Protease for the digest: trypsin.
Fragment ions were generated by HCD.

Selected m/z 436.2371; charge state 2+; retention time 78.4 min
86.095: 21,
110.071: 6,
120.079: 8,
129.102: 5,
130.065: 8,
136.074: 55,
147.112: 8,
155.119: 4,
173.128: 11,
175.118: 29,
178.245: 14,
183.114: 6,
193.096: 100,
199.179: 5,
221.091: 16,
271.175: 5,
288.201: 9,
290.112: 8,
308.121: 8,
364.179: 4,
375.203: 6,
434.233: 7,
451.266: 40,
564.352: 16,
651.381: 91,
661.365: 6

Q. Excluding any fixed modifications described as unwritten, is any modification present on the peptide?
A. No, none.

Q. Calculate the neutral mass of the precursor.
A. Taking the proton mass 1.00728 off the m/z and then multiplying by 2 gives 870.460 Da.

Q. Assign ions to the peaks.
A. y1 (175.118), y2 (288.201), y3 (451.266), y4 (564.352), y5 (651.381), b2 (221.091), b3 (308.121), y2-NH3 (271.175), y3-NH3 (434.233), b3-H2O (290.112), a2 (193.096), imm. L/I (86.095), imm. Y (136.074)

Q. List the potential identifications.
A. GYSLYIR
Probability correct: 0.99